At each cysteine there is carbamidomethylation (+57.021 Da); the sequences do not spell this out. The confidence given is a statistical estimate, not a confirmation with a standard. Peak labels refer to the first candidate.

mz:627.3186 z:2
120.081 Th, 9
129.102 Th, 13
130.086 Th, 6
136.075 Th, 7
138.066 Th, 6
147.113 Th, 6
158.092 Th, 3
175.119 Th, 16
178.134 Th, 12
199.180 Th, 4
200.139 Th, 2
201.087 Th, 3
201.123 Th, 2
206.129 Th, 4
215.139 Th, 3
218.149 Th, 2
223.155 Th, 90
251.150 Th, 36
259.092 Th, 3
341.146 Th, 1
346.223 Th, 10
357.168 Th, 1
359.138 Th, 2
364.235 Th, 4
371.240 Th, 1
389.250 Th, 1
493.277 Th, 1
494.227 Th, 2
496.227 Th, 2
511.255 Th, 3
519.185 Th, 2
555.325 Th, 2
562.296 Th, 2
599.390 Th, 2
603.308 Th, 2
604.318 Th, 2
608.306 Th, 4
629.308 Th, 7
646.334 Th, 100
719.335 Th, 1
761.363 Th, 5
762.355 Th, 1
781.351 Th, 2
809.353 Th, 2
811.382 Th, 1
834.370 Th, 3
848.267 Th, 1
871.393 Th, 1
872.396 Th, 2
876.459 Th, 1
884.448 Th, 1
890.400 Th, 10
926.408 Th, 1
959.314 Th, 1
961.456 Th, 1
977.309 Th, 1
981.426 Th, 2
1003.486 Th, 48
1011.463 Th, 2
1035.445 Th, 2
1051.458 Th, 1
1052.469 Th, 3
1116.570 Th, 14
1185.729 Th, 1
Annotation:
175.119: y1 +R
389.250: y3 +TL
646.334: y5 +PC
761.363: y6 +D
890.400: y7 +E
1003.486: y8 +I
1116.570: y9 +I
251.150: b2 +HI
364.235: b3 +I
493.277: b4 +E
608.306: b5 +D
158.092: y1-17
371.240: y3-18
629.308: y5-17
872.396: y7-18
346.223: b3-18
223.155: a2
215.139: internal TL
359.138: internal PCT
Candidate: HIIEDPCTLR (prob. 0.99)
Modifications: only the fixed ones
Precursor error: -0.6 ppm
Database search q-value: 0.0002

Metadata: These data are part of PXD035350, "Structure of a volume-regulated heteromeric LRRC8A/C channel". Species listed for the study: Homo sapiens and Mus musculus. Proteins were proteolysed with trypsin. Source instrument: Orbitrap Exploris 480.